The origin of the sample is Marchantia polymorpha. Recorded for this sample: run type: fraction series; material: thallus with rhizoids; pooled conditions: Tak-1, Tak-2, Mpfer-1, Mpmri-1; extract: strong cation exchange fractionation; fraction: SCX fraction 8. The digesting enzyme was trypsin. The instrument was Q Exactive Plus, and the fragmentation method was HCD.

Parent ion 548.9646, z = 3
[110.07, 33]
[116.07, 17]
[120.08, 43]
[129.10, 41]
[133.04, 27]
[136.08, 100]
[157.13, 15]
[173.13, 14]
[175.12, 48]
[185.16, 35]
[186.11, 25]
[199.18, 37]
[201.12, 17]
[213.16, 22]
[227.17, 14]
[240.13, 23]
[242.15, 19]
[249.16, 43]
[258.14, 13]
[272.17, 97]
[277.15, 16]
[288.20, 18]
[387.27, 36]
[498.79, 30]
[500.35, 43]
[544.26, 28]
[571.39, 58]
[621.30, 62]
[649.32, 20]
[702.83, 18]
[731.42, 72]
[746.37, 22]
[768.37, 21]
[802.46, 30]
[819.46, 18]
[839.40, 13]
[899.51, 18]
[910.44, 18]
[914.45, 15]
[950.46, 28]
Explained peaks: 136.08 is Imm-Y, 731.42 is y6, 621.30 is b11-NH3++, 571.39 is y5, 175.12 is y1, 500.35 is y4, 249.16 is a2, 387.27 is y3, 185.16 is internal IV-CO, 802.46 is y7, 498.79 is y9++, 133.04 is Imm-C(cam), 240.13 is internal KE-H2O, 213.16 is internal IV, 746.37 is b6, 649.32 is b5, 899.51 is y8, 288.20 is y2, 277.15 is b2, 914.45 is b8, 258.14 is internal KE
Best hit: LYKEDPPAC[Carbamidomethyl]AIVLR
ID confidence: 99%
Modifications: carbamidomethylation on C9
Theoretical neutral mass: 1643.8705 Da
Error: +0.9 ppm
Intensity explained: 59%
Bond coverage: 10 of 13
Precursor neutral mass: 1643.872 Da
Order taken from the database: L1-Y2, K3-D5